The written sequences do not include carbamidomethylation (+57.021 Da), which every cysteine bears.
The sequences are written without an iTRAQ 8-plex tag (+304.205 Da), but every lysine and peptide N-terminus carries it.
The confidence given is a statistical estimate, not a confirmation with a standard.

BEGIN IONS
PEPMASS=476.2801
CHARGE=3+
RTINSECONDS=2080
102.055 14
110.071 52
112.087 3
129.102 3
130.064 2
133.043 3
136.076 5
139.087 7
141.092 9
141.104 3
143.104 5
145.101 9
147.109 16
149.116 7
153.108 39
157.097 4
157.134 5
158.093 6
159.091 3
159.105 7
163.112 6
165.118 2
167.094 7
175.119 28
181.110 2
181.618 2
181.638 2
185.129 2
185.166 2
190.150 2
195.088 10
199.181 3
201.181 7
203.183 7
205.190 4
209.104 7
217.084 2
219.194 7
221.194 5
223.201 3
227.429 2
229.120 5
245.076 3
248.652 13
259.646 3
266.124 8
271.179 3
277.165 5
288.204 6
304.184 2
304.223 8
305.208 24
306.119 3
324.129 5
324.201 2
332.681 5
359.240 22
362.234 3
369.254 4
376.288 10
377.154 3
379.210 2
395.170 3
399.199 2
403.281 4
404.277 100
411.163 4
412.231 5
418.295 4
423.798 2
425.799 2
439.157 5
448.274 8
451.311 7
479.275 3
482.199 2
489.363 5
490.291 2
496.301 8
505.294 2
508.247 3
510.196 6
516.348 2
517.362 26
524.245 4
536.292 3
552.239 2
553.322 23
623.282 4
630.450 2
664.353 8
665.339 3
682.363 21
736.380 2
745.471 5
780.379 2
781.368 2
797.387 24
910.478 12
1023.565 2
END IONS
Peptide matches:
1. VILDEGHAIR, 0.99
Modifications: only the fixed ones; Formula: C56[13C]7H107N18[15N]O18; Calculated monoisotopic mass: 1425.8247 Da; Precursor error: -4.3 ppm; Bonds covered: 9 of 9; Precursor neutral mass: 1425.818 Da
Fragment ions:
m/z 102.055: imm E
m/z 110.071: imm H
m/z 112.087: imm R-NH3
m/z 157.134: internal-AI-CO
m/z 158.093: y1-NH3
m/z 167.094: internal-GH-CO
m/z 175.119: y1
m/z 181.110: internal-HA-CO
m/z 185.129: internal-AI
m/z 195.088: internal-GH
m/z 209.104: internal-HA
m/z 217.084: internal-DE-CO
m/z 229.120: internal-LD
m/z 245.076: internal-DE
m/z 248.652: y4^2
m/z 266.124: internal-GHA
m/z 271.179: y2-NH3
m/z 277.165: y5^2
m/z 288.204: y2
m/z 306.119: internal-EGH-H2O
m/z 324.129: internal-EGH
m/z 332.681: y6-H2O^2
m/z 359.240: y3
m/z 376.288: a1
m/z 379.210: internal-GHAI
m/z 395.170: internal-EGHA
m/z 399.199: y7^2
m/z 404.277: b1
m/z 439.157: internal-DEGH
m/z 479.275: y4-NH3
m/z 489.363: a2
m/z 496.301: y4
m/z 517.362: b2
m/z 536.292: y5-NH3
m/z 553.322: y5
m/z 630.450: b3
m/z 664.353: y6-H2O
m/z 665.339: y6-NH3
m/z 682.363: y6
m/z 745.471: b4
m/z 797.387: y7
m/z 910.478: y8
m/z 1023.565: y9

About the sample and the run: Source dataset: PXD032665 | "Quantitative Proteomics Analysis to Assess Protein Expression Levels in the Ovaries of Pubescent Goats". The sample originates from Capra hircus. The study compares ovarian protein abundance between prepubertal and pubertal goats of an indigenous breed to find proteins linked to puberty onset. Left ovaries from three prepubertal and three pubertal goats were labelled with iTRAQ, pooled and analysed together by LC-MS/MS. Recorded for this sample: strain: Anhui white goat; material: ovary; itraq mix: prepubertal and pubertal ovaries. Peptides were generated by digestion with trypsin. Mass spectrometer: Q Exactive HF.